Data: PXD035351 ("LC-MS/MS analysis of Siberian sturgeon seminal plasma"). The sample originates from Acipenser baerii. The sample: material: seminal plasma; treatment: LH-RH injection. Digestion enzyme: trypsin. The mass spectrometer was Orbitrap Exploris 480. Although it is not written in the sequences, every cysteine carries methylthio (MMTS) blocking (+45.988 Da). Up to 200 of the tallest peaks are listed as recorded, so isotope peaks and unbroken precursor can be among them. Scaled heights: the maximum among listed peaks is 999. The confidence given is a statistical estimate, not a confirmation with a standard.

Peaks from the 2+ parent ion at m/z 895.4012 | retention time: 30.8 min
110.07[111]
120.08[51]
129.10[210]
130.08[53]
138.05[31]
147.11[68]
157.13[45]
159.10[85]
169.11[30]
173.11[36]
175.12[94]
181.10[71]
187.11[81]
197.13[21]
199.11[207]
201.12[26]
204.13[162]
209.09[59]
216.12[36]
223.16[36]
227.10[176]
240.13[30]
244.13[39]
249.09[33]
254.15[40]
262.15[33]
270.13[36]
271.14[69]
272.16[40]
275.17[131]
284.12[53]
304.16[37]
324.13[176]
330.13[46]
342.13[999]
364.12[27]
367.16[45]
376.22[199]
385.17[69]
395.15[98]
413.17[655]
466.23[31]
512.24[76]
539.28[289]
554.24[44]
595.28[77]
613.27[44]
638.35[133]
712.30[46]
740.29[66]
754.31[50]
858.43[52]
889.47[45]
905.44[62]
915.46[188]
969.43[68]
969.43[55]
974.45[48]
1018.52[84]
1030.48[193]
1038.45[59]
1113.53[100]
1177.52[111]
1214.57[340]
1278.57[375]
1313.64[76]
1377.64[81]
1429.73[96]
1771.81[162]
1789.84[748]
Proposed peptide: (+26.02)-EADAVTM(+15.99)DGGYVYTAGK
Confidence in the match: very likely, 90%
PTMs: an acetaldehyde adduct on the N-terminus and oxidation on M7; Precursor mass error: +0.1 ppm; Share of listed intensity explained: 61%; Order taken from the database: E1-A2, G10-Y11, A15-G16
Identified fragments: b(3) at 342.13; b(4) at 413.17; y(12) at 1278.57; y(12)-CH4SO at 1214.57; y(5) at 539.28; y(1)-H2O at 129.10; a(2) at 199.11; y(4) at 376.22; y(10) at 1030.48; y(9) at 915.46; b(2) at 227.10; y(6) at 638.35; y(3) at 275.17; y(11) at 1177.52; y(11)-CH4SO at 1113.53; b(4)-H2O at 395.15; y(13) at 1377.64; b(6)-H2O at 595.28; y(13)-CH4SO at 1313.64; b(5) at 512.24; a(4) at 385.17; y(1) at 147.11; b(2)-H2O at 209.09; y(8) at 858.43; internal AVT-H2O at 254.15; internal AVT at 272.16; internal TM(+15.99) at 249.09; internal TM(+15.99)D at 364.12; internal VT at 201.12